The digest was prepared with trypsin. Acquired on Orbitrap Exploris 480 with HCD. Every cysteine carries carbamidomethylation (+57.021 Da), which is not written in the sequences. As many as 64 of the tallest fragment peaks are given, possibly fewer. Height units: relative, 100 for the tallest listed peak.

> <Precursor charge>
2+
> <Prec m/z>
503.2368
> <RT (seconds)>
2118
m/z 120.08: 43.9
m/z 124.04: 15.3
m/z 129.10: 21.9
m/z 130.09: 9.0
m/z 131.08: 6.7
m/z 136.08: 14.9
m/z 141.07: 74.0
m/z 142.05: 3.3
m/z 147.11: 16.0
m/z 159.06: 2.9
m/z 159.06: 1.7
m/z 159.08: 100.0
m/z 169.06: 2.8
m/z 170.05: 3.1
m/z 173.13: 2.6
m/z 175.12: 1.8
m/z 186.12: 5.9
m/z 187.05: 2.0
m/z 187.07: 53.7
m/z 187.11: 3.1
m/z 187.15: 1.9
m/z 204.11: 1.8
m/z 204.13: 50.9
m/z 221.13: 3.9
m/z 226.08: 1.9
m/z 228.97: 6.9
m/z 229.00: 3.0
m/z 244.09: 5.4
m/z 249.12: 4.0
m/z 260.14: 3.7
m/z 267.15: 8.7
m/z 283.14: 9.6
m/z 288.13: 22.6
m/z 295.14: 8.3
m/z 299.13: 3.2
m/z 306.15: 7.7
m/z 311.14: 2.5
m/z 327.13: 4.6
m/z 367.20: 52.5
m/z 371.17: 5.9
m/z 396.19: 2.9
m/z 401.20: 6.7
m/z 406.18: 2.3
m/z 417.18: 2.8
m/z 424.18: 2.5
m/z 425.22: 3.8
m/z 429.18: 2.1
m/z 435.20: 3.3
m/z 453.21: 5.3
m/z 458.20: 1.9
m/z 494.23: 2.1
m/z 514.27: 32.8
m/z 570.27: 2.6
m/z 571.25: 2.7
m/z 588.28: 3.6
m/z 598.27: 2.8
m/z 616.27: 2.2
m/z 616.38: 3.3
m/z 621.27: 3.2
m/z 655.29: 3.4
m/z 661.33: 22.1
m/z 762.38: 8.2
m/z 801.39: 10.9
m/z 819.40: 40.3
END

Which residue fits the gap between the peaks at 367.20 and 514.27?
The step is 147.07; phenylalanine (F) has residue mass 147.07 and matches it.

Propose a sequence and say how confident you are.
GEGTFFYGK (0.99)

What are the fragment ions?
* 120.08 = F immonium
* 129.10 = y1-H2O
* 130.09 = y1-NH3
* 136.08 = Y immonium
* 147.11 = y1
* 159.08 = a2
* 169.06 = b2-H2O
* 186.12 = y2-H2O
* 187.07 = b2
* 187.11 = y2-NH3
* 204.13 = y2
* 226.08 = b3-H2O
* 244.09 = b3
* 249.12 = y4-NH3 2+
* 267.15 = internal FF-CO
* 283.14 = internal FY-CO
* 288.13 = internal GTF-H2O
* 295.14 = internal FF
* 306.15 = internal GTF
* 311.14 = internal FY
* 327.13 = b4-H2O
* 367.20 = y3
* 396.19 = internal TFF
* 401.20 = y7-H2O 2+
* 453.21 = internal GTFF
* 458.20 = internal FFY
* 494.23 = parent-H2O 2+
* 514.27 = y4
* 621.27 = b6-H2O
* 661.33 = y5
* 762.38 = y6
* 801.39 = y7-H2O
* 819.40 = y7

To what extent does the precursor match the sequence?
Since the calculated m/z is 503.2374, the error works out to -1.3 ppm.

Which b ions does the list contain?
b2 and b3.

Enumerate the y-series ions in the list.
y1, y2, y3, y4, y5, y6 and y7.